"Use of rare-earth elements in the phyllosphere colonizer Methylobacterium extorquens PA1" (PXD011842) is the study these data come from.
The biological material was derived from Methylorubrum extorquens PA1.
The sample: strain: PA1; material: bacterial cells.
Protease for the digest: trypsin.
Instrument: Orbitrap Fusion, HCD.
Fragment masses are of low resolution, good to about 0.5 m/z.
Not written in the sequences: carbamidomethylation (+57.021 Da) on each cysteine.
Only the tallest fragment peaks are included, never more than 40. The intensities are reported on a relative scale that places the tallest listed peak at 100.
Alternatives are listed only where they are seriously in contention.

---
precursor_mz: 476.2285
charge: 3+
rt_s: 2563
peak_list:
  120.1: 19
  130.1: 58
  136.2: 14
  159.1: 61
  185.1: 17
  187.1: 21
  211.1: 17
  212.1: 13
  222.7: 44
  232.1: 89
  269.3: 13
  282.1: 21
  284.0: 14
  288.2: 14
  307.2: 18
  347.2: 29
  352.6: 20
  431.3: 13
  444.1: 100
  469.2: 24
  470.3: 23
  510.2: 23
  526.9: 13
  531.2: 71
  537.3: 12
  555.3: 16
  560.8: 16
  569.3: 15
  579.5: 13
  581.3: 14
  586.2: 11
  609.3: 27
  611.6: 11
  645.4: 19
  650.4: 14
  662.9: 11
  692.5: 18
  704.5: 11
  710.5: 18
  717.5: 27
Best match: GSHLDVTWSPDGR (firm)
Elemental formula: C61H91N19O21; Calculated mass: 1425.6637 Da; Error: -0.0 ppm
Fragment ions: 444.1: y4, 232.1: y2, 531.2: y5, 159.1: imm W, 222.7: y4^2+, 347.2: y3, 609.3: b6, 510.2: b5, 282.1: b3